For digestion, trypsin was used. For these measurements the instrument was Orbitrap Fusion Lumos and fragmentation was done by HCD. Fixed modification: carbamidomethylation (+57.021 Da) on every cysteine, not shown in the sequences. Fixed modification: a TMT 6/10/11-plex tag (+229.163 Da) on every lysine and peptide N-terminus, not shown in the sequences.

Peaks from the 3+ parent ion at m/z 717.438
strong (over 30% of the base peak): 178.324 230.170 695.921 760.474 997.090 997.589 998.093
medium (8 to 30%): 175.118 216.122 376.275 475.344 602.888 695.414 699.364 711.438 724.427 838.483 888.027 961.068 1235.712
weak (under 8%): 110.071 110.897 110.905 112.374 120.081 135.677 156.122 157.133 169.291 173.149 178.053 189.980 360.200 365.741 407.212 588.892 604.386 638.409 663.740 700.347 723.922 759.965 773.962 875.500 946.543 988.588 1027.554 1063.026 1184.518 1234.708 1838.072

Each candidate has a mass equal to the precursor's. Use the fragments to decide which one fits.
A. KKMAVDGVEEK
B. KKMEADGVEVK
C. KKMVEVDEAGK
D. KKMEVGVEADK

B
Matched ions (b and y): 2 for A, 13 for B, 2 for C and 4 for D.

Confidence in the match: 0.99
Identified fragments: 230.170 is cleaved tag, 376.275 is y1, 475.344 is y2, 602.888 is b4 2+, 604.386 is y3, 638.409 is b5 2+, 695.921 is b6 2+, 711.438 is parent-H2O 3+, 724.427 is b7 2+, 760.474 is y5, 773.962 is b8 2+, 838.483 is b9 2+, 875.500 is y6, 888.027 is b10 2+, 946.543 is y7